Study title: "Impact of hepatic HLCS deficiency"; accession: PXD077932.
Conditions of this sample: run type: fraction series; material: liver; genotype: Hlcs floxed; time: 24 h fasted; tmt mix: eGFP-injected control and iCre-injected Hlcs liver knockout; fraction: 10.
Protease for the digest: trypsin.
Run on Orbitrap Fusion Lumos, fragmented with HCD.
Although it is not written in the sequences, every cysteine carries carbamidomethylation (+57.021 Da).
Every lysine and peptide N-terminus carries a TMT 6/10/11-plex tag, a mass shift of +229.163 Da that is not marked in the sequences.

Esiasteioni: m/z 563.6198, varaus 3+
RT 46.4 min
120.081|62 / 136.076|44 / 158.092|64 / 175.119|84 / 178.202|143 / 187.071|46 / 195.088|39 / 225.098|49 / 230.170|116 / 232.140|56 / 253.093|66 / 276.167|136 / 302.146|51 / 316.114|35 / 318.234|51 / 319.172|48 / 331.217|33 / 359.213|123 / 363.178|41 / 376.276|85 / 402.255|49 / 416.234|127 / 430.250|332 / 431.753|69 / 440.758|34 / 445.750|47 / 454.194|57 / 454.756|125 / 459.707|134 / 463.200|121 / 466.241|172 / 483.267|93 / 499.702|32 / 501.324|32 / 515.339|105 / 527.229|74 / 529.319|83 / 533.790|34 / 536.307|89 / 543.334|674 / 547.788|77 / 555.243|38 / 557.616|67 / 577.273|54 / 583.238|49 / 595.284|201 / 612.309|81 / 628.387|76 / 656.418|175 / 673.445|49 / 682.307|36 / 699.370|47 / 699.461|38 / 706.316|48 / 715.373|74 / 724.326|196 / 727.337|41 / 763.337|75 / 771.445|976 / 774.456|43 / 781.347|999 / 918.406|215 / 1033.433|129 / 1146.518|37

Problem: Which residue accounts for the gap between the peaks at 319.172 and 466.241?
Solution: gap=147.069; residue=phenylalanine (F); residue mass=147.068

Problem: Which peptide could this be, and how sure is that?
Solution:
1) EALIDHGEEFSGR 99%

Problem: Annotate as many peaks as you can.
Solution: F immonium at 120.081, y(1)-NH3 at 158.092, y(1) at 175.119, GE internal at 187.071, HG internal at 195.088, DH-CO internal at 225.098, tag ion at 230.170, y(2) at 232.140, DH internal at 253.093, y(3)-NH3 at 302.146, GEE internal at 316.114, y(3) at 319.172, a(1) at 331.217, b(1) at 359.213, a(2) at 402.255, b(2) at 430.250, b(6)-H2O++ at 445.750, b(6)++ at 454.756, y(8)++ at 459.707, y(4) at 466.241, b(7)++ at 483.267, a(3) at 515.339, b(3) at 543.334, b(8)++ at 547.788, prec-H2O+++ at 557.616, y(5)-H2O at 577.273, y(5) at 595.284, b(9)++ at 612.309, b(4) at 656.418, y(6)-H2O at 706.316, y(6) at 724.326, y(7)-H2O at 763.337, b(5) at 771.445, y(7) at 781.347, y(8) at 918.406, y(9) at 1033.433, y(10) at 1146.518

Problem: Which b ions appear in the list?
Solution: b1, b2, b3, b4, b5, b6, b7, b8 and b9.